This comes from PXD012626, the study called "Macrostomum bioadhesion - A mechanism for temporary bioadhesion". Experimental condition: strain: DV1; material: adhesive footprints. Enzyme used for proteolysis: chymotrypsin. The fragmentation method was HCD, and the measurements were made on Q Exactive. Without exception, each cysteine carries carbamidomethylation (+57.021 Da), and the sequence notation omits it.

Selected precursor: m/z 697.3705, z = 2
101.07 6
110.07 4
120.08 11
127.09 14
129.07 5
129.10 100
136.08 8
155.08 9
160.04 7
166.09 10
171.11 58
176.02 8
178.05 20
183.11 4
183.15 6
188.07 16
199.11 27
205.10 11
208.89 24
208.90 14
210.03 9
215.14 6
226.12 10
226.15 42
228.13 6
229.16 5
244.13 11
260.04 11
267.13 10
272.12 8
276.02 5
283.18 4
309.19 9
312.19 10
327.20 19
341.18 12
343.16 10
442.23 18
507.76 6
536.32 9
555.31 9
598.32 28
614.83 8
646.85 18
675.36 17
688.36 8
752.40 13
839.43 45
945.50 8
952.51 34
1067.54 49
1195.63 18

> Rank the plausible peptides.
* TPKDLSSERITF | very high

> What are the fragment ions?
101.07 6 ?
110.07 4 ?
120.08 11 Imm-F
127.09 14 ?
129.07 5 ?
129.10 100 ?
136.08 8 ?
155.08 9 ?
160.04 7 ?
166.09 10 y(1)
171.11 58 a(2)
176.02 8 ?
178.05 20 ?
183.11 4 ?
183.15 6 ?
188.07 16 ?
199.11 27 b(2)
205.10 11 ?
208.89 24 ?
208.90 14 ?
210.03 9 ?
215.14 6 internal-IT
226.12 10 ?
226.15 42 internal-PK
228.13 6 ?
229.16 5 ?
244.13 11 internal-KD
260.04 11 ?
267.13 10 y(2)
272.12 8 ?
276.02 5 ?
283.18 4 ?
309.19 9 b(3)-H2O
312.19 10 ?
327.20 19 b(3)
341.18 12 internal-PKD
343.16 10 ?
442.23 18 b(4)
507.76 6 b(9)^2
536.32 9 y(4)
555.31 9 b(5)
598.32 28 y(10)^2
614.83 8 b(11)^2
646.85 18 y(11)^2
675.36 17 ?
688.36 8 precursor-H2O^2
752.40 13 y(6)
839.43 45 y(7)
945.50 8 ?
952.51 34 y(8)
1067.54 49 y(9)
1195.63 18 y(10)

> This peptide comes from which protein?
VWFD domain-containing protein (A0A1I8H5S9), residues 1535 to 1546 (not unique: other genes encoding it, 3).

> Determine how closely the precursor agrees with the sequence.
The error is +1.1 ppm relative to the theoretical m/z of 697.3697.

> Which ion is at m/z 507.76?
The ion at m/z 507.76 is b(9)^2, corresponding to the first 9 residues (TPKDLSSER), charge 2+.

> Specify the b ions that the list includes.
b2, b3, b4, b5, b9 and b11.